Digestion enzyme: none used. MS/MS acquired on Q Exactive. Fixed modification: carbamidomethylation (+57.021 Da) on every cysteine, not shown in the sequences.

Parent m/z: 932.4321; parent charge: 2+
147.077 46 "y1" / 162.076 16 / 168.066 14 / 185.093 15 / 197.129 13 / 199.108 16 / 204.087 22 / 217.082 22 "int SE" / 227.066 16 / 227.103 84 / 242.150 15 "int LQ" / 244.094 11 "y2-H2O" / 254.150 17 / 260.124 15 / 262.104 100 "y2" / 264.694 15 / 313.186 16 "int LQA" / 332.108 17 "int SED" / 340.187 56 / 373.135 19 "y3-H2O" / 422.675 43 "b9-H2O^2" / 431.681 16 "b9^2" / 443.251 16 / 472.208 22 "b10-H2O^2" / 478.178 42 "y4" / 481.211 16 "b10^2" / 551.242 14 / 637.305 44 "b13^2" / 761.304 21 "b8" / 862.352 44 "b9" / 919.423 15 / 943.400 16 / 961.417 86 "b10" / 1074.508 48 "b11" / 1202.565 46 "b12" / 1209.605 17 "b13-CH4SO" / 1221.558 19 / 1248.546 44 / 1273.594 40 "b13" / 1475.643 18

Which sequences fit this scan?
M(+15.99)GHSFGGATVLQALSEDQ (very strong)